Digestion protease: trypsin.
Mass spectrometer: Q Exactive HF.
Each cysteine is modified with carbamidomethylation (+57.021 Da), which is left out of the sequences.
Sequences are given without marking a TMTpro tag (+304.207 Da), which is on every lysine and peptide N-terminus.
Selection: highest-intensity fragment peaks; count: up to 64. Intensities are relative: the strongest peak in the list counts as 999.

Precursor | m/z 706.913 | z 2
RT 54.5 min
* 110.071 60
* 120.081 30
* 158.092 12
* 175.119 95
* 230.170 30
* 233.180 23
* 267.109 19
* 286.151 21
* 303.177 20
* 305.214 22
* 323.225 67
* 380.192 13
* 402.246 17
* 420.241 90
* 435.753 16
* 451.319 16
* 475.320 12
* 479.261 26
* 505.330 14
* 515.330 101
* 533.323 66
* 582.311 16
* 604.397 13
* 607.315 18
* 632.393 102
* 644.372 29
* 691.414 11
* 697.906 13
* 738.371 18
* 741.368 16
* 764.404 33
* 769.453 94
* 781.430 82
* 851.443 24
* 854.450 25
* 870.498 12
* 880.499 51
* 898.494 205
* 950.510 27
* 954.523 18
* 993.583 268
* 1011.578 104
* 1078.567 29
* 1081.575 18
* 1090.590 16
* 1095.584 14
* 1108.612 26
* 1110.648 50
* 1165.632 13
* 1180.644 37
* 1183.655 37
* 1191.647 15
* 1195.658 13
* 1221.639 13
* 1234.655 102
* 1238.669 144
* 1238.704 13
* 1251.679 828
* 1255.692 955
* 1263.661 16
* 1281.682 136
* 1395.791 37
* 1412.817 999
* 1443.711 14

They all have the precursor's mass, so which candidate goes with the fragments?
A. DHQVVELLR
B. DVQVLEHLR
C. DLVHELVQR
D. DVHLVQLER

Select C (DLVHELVQR). Matches among the b and y ions: 4 for A, 4 for B, 16 for C and 6 for D.

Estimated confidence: near certain, 99%
Ions assigned: y1 +R at 175.119 | y2 +Q at 303.177 | y3 +V at 402.246 | y4 +L at 515.330 | y5 +E at 644.372 | y6 +H at 781.430 | y7 +V at 880.499 | y8 +L at 993.583 | b1 +D at 420.241 | b2 +L at 533.323 | b3 +V at 632.393 | b4 +H at 769.453 | b5 +E at 898.494 | b6 +L at 1011.578 | b7 +V at 1110.648 | b8 +Q at 1238.704 | y1-NH3 at 158.092 | y2-NH3 at 286.151 | y6-NH3 at 764.404 | a2 at 505.330 | a3 at 604.397 | a5 at 870.498 | precursor-H2O^2 at 697.906 | precursor at 1412.817 | internal HEL at 380.192 | internal LVHE at 479.261 | Imm-H at 110.071 | intact tag at 305.214